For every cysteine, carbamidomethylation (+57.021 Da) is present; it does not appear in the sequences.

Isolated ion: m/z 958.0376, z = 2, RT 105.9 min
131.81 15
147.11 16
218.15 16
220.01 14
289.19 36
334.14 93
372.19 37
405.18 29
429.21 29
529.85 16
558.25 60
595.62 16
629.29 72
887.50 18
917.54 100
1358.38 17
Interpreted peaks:
y9 917.54
int. FGE 334.14
b6 629.29
b5 558.25
b3 372.19
y3 289.19
b4 429.21
int. FGEA 405.18
y2 218.15
y1 147.11
Proposed peptide: (pyro)-QIFGEAIKQPGITFIAAK - probable
Mods: cyclisation to pyroglutamate on the N-terminus
Precursor error: -0.4 ppm
Order not shown by the fragments: Q1-F3, I7-Q9, P10-I15

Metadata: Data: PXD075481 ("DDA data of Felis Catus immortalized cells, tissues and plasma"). Taxonomy: Felis catus. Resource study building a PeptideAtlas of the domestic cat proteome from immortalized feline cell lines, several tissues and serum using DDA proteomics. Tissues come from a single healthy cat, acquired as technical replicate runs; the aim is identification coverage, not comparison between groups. Protease used: trypsin. Instrument: Q Exactive HF; fragmentation: HCD.